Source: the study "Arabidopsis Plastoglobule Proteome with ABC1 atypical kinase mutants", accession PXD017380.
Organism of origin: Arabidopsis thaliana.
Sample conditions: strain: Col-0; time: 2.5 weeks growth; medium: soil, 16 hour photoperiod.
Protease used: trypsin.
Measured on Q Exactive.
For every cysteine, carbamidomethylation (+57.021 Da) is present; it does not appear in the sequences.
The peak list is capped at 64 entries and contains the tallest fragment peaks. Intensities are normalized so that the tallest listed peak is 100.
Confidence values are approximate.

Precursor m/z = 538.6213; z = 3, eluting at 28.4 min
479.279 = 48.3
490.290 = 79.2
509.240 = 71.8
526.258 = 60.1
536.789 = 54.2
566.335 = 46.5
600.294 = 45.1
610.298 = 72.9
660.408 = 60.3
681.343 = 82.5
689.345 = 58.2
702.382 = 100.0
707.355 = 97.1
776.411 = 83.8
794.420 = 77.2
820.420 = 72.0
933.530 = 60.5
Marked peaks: y5 (509.24), y6 (610.30), y7 (681.34), y8 (794.42), b6 (707.36), b7 (820.42), b8 (933.53), y8-H2O (776.41), b6-H2O (689.35)
Best hit: FRSSQTILATGGYGR
Confidence: probable
PTMs: none; Error: +6.1 ppm; Explained intensity: 58%; Cleavages seen: 5 of 14; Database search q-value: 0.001; Protein: Succinate dehydrogenase [ubiquinone] flavoprotein subunit 1, mitochondrial (SDH1-1, O82663); Protein positions: 236-250